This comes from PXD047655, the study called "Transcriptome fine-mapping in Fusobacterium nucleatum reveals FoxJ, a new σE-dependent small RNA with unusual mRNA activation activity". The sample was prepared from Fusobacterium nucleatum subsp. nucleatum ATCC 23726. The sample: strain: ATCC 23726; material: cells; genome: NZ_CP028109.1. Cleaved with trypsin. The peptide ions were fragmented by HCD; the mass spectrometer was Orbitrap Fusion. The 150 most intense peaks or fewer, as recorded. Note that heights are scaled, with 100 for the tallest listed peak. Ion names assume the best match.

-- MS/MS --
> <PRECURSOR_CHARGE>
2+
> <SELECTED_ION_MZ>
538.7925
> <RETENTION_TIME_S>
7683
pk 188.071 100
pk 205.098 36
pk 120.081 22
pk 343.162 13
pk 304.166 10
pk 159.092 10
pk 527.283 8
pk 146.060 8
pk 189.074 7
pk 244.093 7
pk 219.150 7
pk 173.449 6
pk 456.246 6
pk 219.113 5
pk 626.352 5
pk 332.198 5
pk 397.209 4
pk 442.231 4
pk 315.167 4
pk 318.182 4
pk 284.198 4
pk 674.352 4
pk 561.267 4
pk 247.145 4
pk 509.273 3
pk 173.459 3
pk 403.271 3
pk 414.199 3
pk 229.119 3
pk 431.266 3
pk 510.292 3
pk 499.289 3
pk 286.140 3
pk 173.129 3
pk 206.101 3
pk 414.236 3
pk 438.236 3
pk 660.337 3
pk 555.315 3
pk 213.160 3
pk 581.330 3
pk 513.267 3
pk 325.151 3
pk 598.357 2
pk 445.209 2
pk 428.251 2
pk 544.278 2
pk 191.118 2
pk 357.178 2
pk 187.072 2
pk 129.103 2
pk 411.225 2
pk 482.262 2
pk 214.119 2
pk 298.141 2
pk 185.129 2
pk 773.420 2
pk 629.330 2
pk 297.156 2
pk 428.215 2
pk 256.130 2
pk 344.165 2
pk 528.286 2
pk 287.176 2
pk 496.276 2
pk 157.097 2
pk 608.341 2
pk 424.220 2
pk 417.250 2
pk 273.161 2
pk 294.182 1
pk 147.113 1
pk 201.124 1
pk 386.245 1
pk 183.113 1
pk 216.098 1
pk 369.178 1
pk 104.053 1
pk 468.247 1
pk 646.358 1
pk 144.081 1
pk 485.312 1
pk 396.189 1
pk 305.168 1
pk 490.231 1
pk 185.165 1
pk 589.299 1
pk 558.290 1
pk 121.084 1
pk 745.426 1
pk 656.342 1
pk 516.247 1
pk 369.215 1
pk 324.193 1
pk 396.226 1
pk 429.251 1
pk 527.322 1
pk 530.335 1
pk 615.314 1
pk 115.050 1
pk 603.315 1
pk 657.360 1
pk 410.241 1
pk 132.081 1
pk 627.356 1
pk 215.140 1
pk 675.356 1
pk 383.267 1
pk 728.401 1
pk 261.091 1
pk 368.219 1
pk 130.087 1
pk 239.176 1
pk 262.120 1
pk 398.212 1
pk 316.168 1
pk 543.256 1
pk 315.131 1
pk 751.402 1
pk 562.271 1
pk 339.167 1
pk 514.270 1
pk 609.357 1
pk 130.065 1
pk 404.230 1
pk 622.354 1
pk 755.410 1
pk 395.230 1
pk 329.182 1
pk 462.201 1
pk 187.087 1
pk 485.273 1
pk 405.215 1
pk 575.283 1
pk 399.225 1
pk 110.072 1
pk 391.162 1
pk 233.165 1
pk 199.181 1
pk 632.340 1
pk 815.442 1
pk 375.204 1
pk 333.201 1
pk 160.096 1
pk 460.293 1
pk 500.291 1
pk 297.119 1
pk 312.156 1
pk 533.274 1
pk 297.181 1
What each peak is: 205.10 [y1], 304.17 [y2], 157.10 [b2], 214.12 [b3], 343.16 [b4], 442.23 [b5], 555.32 [b6], 626.35 [b7], 773.42 [b8], 187.09 [y1-H2O], 325.15 [b4-H2O], 424.22 [b5-H2O], 608.34 [b7-H2O], 755.41 [b8-H2O], 129.10 [a2], 315.17 [a4], 414.24 [a5], 527.32 [a6], 598.36 [a7], 745.43 [a8], 244.09 [int. GGE], 284.20 [int. VLA], 286.14 [int. GEV], 318.18 [int. AFV], 332.20 [int. LAF], 399.23 [int. GEVL], 431.27 [int. VLAF], 120.08 [F immonium], 159.09 [W immonium], 121.08 [F immonium iso1], 160.10 [W immonium iso1], 206.10 [y1 iso1], 305.17 [y2 iso1], 316.17 [a4 iso1], 333.20 [int. LAF iso1], 344.17 [b4 iso1], 627.36 [b7 iso1]
Peptide: VGGEVLAFVW
Reliability: 99%
Not ruled out: n/a
Molecular formula: C53H77N11O13; Theoretical neutral mass: 1075.5702 Da; Precursor mass error: +0.2 ppm; Explained intensity: 35%; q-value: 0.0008; Taxon: Fusobacterium nucleatum